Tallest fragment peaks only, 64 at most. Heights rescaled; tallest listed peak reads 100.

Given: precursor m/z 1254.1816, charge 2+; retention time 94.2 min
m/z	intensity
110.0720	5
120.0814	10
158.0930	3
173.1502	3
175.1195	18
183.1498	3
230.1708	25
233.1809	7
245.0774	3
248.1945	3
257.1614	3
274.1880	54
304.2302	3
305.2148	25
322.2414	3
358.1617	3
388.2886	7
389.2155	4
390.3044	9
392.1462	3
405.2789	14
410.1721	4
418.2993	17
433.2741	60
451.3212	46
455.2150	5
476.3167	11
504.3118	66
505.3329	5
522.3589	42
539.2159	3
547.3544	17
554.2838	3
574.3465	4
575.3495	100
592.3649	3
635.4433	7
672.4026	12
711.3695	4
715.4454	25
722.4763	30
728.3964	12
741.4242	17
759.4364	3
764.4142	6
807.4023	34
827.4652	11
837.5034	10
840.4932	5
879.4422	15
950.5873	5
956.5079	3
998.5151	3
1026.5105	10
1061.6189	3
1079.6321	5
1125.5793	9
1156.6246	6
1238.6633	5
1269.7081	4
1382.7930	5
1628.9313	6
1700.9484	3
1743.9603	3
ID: [+304.2071]-LSSGDDFVLLSLEVPLEDVR
Reliability: 90%
Mods: a TMTpro tag on the N-terminus
Formula: C106[13C]7H184N24[15N]2O37
Precursor mass error: -0.2 ppm
Explained intensity: 31%
Cleavages seen: 15 of 19
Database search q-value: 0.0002
Observed mass: 2506.349 Da
Order not fixed by the main ion series: G4-D5, S11-L12, P15-E17
Fragment annotation:
274.19 y2+
305.21 cleaved tag
175.12 y1+
418.30 b1+
879.44 b6+
728.40 y6+
827.47 y7+
120.08 F immonium
1026.51 b7+
1125.58 b8+
390.30 a1+
764.41 b5+
1156.62 y10+
1628.93 y14+
1238.66 b9+
455.22 internal-PLED
505.33 b2+
1382.79 y12+
1269.71 y11+
389.22 y3+
711.37 y6-NH3+
257.16 y2-NH3+
956.51 y8+
1743.96 y15+
158.09 y1-NH3+
554.28 internal-PLEDV
358.16 internal-LED
998.52 a7+
592.36 b3+

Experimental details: The sample was sourced from Mus musculus. The sample: run type: fraction series; material: liver; fraction: 40. Protein digestion was performed with trypsin. Instrument: Orbitrap Exploris 480 (fragmentation by HCD).